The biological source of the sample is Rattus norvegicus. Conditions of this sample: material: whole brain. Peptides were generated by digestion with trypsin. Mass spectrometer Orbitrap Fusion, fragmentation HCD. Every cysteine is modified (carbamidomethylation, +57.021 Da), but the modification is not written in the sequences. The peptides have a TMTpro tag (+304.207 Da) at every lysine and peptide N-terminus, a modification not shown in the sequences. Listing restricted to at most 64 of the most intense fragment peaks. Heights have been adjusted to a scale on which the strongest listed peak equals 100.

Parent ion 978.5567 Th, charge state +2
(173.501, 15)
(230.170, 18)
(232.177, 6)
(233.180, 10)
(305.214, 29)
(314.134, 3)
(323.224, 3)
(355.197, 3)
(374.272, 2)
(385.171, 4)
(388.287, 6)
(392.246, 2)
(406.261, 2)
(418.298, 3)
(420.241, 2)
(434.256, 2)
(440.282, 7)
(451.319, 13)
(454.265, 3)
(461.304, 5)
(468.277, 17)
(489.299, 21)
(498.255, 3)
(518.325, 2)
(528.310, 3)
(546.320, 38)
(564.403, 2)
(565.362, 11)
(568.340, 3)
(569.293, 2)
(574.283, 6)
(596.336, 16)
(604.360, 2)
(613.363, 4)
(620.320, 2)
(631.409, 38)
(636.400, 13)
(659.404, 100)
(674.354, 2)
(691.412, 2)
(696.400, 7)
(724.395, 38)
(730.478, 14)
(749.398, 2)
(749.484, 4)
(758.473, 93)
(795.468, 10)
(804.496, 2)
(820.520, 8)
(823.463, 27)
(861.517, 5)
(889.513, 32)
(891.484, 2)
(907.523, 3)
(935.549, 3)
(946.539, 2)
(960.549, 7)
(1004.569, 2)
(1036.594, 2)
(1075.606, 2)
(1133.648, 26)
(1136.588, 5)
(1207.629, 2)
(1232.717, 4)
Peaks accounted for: y1+ +K = 451.319 | y2+ +N = 565.362 | y3+ +A = 636.400 | y4+ +L = 749.484 | y5+ +A = 820.520 | y6+ +D = 935.549 | y7+ +T = 1036.594 | y8+ +P = 1133.648 | y9+ +V = 1232.717 | b1+ +Y = 468.277 | b2+ +Q = 596.336 | b3+ +Q = 724.395 | b4+ +V = 823.463 | b7+ +PTD = 1136.588 | b8+ +A = 1207.629 | a1+ = 440.282 | a2+ = 568.340 | a3+ = 696.400 | a4+ = 795.468 | int PTD = 314.134 | int PTDA = 385.171 | int PTDAL = 498.255 | int PTDALA = 569.293 | intact tag = 305.214
Possible sequences:
* YQQVPTDALANK 0.99
Mass error: +0.8 ppm
Explained intensity: 35%
Cleavages seen: 11 of 11
Measured neutral mass: 1955.099 Da
Order not shown by the fragments: none